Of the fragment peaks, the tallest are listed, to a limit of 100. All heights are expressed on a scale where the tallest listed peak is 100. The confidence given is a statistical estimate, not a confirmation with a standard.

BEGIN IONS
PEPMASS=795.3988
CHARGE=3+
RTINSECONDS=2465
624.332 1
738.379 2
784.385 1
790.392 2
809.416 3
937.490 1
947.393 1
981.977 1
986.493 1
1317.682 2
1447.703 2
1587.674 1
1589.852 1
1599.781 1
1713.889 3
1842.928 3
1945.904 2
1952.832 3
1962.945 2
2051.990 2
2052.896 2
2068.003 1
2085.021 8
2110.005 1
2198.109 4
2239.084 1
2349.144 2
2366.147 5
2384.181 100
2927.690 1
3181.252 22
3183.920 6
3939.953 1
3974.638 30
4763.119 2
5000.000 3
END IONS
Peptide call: GEINQEIKDKYEQANTTFQK (prob. 99%)
Monoisotopic mass: 2383.1656 Da
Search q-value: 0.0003
Order taken from the database: G1-E2, N4-Q5, K8-E12, Q19-K20
Fragment annotation: {"624.332": "y5", "738.379": "y6", "784.385": "b7", "809.416": "y7", "937.490": "y8", "981.977": "b17 2+", "1447.703": "b12", "1713.889": "y14", "1842.928": "y15", "1945.904": "b17-NH3", "1962.945": "b17", "2068.003": "y17-NH3", "2085.021": "y17", "2110.005": "b18", "2198.109": "y18", "2384.181": "precursor"}

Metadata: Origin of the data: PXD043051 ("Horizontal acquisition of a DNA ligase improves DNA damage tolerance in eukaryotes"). Sample from Adineta vaga. The protease used was trypsin. Acquisition was done on timsTOF Pro.